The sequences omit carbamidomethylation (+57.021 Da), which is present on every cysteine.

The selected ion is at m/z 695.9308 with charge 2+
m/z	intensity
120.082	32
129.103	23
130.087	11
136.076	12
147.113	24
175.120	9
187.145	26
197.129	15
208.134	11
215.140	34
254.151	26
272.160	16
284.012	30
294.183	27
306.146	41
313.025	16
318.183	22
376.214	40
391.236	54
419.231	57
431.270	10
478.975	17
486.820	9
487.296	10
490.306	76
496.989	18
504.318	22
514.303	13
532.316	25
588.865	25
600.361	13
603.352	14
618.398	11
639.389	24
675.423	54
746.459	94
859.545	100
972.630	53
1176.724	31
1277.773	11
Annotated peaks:
147.113  y1
294.183  y2
490.306  y4
618.398  y5
675.423  y6
746.459  y7
859.545  y8
972.630  y9
486.820  y9²⁺
1176.724  y11
588.865  y11²⁺
1277.773  y12
639.389  y12²⁺
215.140  b2
272.160  b3
419.231  b4
532.316  b5
129.103  y1-H2O
130.087  y1-NH3
197.129  b2-H2O
254.151  b3-H2O
514.303  b5-H2O
187.145  a2
391.236  a4
504.318  a5
306.146  int(TGF)
318.183  int(GFL)
431.270  int(GFLL)
120.082  imm. F
Possible identities: {"ITGFLLAGKPVFK": 0.98}
PTMs: none
Formula: C69H111N15O15
Precursor mass error: +6.2 ppm
Share of listed intensity explained: 84%
Bond coverage: 11 of 12
Species: Homo sapiens
Measured neutral mass: 1389.847 Da

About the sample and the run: The specimen is from Homo sapiens. Fragmented by HCD.